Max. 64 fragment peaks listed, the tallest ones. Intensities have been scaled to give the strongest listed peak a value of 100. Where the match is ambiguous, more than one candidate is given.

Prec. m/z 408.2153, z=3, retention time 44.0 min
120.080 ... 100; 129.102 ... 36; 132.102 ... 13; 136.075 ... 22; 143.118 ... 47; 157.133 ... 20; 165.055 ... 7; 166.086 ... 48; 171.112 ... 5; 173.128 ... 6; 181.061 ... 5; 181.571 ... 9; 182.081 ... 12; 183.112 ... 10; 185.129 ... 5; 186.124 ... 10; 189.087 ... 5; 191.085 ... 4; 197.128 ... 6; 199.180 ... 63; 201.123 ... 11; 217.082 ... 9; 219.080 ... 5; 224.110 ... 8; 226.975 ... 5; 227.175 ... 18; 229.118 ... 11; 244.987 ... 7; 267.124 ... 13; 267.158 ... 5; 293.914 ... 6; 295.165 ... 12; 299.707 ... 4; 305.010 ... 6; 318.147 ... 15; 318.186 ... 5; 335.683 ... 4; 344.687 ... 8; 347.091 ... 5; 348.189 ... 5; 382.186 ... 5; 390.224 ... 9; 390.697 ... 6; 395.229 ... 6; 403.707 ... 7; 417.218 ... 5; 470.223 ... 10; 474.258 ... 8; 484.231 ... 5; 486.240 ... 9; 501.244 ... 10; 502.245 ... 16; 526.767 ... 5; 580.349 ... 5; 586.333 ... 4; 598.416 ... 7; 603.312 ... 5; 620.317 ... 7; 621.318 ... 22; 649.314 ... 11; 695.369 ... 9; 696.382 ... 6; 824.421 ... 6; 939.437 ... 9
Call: GLLDEDGKKTF, almost certain
Molecular formula: C54H87N13O19; Theoretical neutral mass: 1221.6241 Da; Error: -0.0 ppm; Intensity explained: 33%; Backbone bonds with an ion: 7 of 10; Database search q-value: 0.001; Observed mass: 1221.624 Da
Peak identities: imm F at 120.080; a_2+ at 143.118; y_1+ at 166.086; b_2+ at 171.112; y_6++ at 348.189; y_3+ at 395.229; y_7-H2O++ at 403.707; y_8++ at 470.223; y_9++ at 526.767; y_5+ at 580.349; y_6+ at 695.369; y_7+ at 824.421; y_8+ at 939.437

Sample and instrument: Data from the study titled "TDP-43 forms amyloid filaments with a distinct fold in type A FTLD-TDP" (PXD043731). The sample was prepared from Homo sapiens. Proteolysis was carried out with chymotrypsin. Instrument: Orbitrap Eclipse (fragmentation by HCD).